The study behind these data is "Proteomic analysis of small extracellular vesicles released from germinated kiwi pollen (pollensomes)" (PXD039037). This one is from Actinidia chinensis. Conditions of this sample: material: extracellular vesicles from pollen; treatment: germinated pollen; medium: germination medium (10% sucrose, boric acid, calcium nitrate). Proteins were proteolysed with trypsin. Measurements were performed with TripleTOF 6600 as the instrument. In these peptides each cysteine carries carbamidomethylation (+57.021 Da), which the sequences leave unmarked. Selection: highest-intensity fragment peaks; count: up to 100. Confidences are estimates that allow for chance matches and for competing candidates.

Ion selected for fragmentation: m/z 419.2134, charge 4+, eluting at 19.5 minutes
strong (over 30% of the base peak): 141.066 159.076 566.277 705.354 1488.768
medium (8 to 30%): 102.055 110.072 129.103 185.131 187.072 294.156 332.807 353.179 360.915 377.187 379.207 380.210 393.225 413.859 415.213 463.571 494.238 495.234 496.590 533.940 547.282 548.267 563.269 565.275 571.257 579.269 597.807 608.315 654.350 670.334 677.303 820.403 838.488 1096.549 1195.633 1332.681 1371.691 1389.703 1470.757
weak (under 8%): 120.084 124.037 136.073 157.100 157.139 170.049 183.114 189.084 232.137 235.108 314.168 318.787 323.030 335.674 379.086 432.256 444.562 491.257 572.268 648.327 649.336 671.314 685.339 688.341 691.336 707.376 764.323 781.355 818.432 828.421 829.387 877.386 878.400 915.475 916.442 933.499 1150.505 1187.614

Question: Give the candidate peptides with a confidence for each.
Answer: GEVGHVYNIGTDKER (99%)

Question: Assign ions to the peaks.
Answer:
mz,ion
432.256,y3
547.282,y4
648.327,y5
705.354,y6
353.179,y6^2
818.432,y7
548.267,y9^2
597.807,y10^2
444.562,y11^3
463.571,y12^3
496.590,y13^3
187.072,b2
1470.757,y13-17
159.076,a2
294.156,int. VGH
393.225,int. VGHV
102.055,Imm-E
110.072,Imm-H
136.073,Imm-Y

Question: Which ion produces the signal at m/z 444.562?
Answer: The peak at m/z 444.562 comes from y11^3, that is, the last 11 residues (HVYNIGTDKER), charge 3+.

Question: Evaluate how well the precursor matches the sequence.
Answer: The error is +4.5 ppm, given a calculated m/z of 419.2115.

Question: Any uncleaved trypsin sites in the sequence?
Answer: The enzyme failed to cut after K13, giving a count of 1.

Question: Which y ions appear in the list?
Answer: y3, y4, y5, y6, y7, y9, y10, y11, y12 and y13.